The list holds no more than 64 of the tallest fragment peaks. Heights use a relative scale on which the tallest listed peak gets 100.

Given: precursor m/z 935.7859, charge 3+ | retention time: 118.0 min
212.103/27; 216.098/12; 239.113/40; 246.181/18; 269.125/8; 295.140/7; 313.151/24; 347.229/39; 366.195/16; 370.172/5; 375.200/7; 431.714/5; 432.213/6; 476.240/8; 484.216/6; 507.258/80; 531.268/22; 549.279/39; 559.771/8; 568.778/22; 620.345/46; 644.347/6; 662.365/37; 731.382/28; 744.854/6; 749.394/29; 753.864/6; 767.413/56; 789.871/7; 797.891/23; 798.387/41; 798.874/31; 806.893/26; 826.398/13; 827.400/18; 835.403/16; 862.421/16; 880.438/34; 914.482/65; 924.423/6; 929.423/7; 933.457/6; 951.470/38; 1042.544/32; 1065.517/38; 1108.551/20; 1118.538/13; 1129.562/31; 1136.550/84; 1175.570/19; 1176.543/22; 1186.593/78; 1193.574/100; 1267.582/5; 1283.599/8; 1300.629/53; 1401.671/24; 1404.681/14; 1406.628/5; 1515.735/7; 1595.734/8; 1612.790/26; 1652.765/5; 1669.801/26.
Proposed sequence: HTGPGVLSMANAGPNTNGSQFFLC(cam)TVK
Chance of being right: 0.99
Also possible: none close
Error: -0.6 ppm
Bond coverage: 21 of 26
Identified fragments: 212.103 int. PN | 216.098 int. NT | 239.113 b2 | 246.181 y2 | 269.125 int. GPN | 295.140 int. PNT-H2O | 313.151 int. PNT | 347.229 y3 | 366.195 b8-H2O²⁺ | 370.172 int. GPNT | 375.200 b8²⁺ | 431.714 b9-H2O²⁺ | 476.240 b10²⁺ | 484.216 int. PNTNG | 507.258 y4 | 531.268 b6-H2O | 549.279 b6 | 559.771 b12-H2O²⁺ | 568.778 b12²⁺ | 620.345 y5 | 644.347 b7-H2O | 662.365 b7 | 731.382 b8-H2O | 744.854 b16-NH3²⁺ | 749.394 b8 | 767.413 y6 | 797.891 y14-H2O²⁺ | 798.387 y14-NH3²⁺ | 806.893 y14²⁺ | 826.398 y15-H2O²⁺ | 835.403 y15²⁺ | 862.421 b9-H2O | 880.438 b9 | 914.482 y7 | 933.457 b10-H2O | 951.470 b10 | 1042.544 y8 | 1065.517 b11 | 1108.551 a12 | 1118.538 b12-H2O | 1129.562 y9 | 1136.550 b12 | 1175.570 b13-H2O | 1176.543 b13-NH3 | 1186.593 y10 | 1193.574 b13 | 1283.599 y11-NH3 | 1300.629 y11 | 1401.671 y12 | 1404.681 b15 | 1515.735 y13 | 1612.790 y14 | 1652.765 y15-NH3 | 1669.801 y15

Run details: The analysed material came from Caenorhabditis elegans. Experimental condition: material: whole animals, neuronal proteins labelled by TurboID; genotype: pkc-1(nj3) loss of function; pan-neuronal TurboID; time: young adult; extract: streptavidin-enriched proteins, total peptides. Enzyme: trypsin. Fragment spectra were generated by HCD and measured on Q Exactive HF.